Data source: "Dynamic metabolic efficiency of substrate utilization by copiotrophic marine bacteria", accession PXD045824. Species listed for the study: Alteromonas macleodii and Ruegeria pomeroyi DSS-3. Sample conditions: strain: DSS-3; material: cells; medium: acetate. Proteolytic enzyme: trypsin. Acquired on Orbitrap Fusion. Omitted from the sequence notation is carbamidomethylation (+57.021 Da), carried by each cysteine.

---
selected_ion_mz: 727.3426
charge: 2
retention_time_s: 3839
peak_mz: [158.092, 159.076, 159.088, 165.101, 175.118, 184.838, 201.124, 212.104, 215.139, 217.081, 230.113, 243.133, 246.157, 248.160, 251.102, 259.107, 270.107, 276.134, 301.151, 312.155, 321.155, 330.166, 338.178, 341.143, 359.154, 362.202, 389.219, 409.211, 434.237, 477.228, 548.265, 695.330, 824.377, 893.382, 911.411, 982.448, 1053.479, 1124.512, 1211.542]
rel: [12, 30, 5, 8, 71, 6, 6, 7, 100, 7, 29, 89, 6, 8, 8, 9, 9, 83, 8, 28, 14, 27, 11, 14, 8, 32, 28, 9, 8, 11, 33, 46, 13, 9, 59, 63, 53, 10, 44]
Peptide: LESAAASEFADNTK
Match confidence: very strong, 99%
Elemental formula: C61H96N16O25
Mass error: -1.8 ppm
Backbone bonds with an ion: 11 of 13
Taxon: Ruegeria pomeroyi
Neutral mass: 1452.671 Da
Residues the ladder does not order: L1-E2, T13-K14
Assignments: 159.076 int(SA) | 212.104 int(SAA-18) | 215.139 a2 | 217.081 int(ES) | 230.113 int(SAA) | 243.133 b2 | 248.160 y2 | 301.151 int(SAAA) | 312.155 b3-18 | 330.166 b3 | 359.154 int(ESAA) | 362.202 y3 | 477.228 y4 | 548.265 y5 | 695.330 y6 | 824.377 y7 | 911.411 y8 | 982.448 y9 | 1053.479 y10 | 1124.512 y11 | 1211.542 y12